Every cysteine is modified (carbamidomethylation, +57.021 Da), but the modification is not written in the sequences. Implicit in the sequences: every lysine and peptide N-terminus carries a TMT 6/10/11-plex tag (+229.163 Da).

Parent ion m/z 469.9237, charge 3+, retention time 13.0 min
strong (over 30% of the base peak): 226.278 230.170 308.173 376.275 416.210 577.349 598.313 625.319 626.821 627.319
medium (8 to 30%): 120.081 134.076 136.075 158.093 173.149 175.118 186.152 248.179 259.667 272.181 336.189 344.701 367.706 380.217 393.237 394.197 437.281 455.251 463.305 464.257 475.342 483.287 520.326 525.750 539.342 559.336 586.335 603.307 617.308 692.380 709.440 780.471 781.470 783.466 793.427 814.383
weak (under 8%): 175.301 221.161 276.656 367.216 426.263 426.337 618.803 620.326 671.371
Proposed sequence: GRGDTDGGSK
Conf.: 0.99
Mods: only the fixed ones
Calculated monoisotopic mass: 1406.7520 Da
Precursor error: -1.9 ppm
Explained intensity: 50%
Bonds covered: 6 of 9
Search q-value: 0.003
From protein: Inverted formin-2 (INF2, Q27J81)
Location: 992-1001
Species: Homo sapiens
Observed mass: 1406.749 Da
Matched peaks: 230.170 [whole tag], 308.173 [b4^2+], 376.275 [y1], 416.210 [b6^2+], 426.263 [b2-NH3], 463.305 [y2], 483.287 [b3-NH3], 520.326 [y3], 559.336 [y4-H2O], 577.349 [y4], 598.313 [b4-NH3], 692.380 [y5], 793.427 [y6], 814.383 [b6-NH3]

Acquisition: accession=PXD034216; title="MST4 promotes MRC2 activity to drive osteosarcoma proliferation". Species of origin: Homo sapiens. The sample: strain: SaOS-2; material: osteosarcoma cells; tmt mix: MST4 overexpression and empty vector control, three replicates each. Digestion was done with trypsin. The instrument was Orbitrap Fusion, and the fragmentation method was HCD.